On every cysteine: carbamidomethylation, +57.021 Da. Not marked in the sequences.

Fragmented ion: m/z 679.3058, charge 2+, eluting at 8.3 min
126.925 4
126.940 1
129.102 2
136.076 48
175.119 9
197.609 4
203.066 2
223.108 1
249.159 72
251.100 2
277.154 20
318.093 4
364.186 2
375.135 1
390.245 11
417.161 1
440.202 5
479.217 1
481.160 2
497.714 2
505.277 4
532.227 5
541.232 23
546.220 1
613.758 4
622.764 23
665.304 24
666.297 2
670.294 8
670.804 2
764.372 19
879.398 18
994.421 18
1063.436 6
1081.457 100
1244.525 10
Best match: LYSDDVCDSKR
Match confidence: almost certain, 99%
Other candidates: n/a
PTMs: only the fixed ones | Elemental formula: C55H88N16O22S | Precursor error: -0.7 ppm | Explained intensity: 96% | Bonds covered: 9 of 10 | Stretches of unproven order: S9-K10
Ions assigned: 136.076 (imm(Y)), 175.119 (y(1)), 203.066 (internal SD), 249.159 (a(2)), 277.154 (b(2)), 318.093 (internal SDD), 364.186 (b(3)), 375.135 (internal DVC), 390.245 (y(3)), 417.161 (internal SDDV), 440.202 (y(7) 2+), 479.217 (b(4)), 481.160 (internal YSDD), 497.714 (y(8) 2+), 505.277 (y(4)), 532.227 (y(9)-H2O 2+), 541.232 (y(9) 2+), 613.758 (y(10)-H2O 2+), 622.764 (y(10) 2+), 665.304 (y(5)), 670.294 (precursor-H2O 2+), 764.372 (y(6)), 879.398 (y(7)), 994.421 (y(8)), 1063.436 (y(9)-H2O), 1081.457 (y(9)), 1244.525 (y(10))

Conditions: The digest was prepared with trypsin. Frag. method: HCD.